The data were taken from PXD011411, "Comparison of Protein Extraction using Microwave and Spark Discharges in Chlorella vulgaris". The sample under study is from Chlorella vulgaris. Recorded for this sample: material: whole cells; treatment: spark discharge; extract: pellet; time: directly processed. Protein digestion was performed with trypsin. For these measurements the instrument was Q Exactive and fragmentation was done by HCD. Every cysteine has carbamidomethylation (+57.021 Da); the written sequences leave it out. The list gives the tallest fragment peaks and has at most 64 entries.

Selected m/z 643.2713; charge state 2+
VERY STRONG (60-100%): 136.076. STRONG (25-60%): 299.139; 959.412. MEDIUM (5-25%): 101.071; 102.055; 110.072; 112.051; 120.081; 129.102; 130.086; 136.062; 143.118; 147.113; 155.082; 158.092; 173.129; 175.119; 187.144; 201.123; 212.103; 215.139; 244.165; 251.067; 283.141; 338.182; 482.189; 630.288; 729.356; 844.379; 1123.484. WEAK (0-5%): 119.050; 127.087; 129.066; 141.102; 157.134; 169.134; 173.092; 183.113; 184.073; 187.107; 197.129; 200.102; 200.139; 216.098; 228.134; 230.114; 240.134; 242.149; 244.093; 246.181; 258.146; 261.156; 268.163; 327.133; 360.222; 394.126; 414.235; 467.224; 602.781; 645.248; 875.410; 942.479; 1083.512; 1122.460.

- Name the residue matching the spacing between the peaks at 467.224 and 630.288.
  With a residue mass of 163.063, tyrosine (Y) matches the gap of 163.064.

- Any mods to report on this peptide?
  Nope.

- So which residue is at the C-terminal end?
  Residue: arginine (R).

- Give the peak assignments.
  175.119 = y1, 338.182 = y2, 467.224 = y3, 630.288 = y4, 729.356 = y5, 844.379 = y6, 959.412 = y7, 327.133 = b2, 158.092 = y1-NH3, 299.139 = a2, 394.126 = int. YDD, 102.055 = imm. E, 136.076 = imm. Y

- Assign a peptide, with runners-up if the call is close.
  YYDDVYEYR
Estimated confidence: 0.99

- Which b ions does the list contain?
  b2.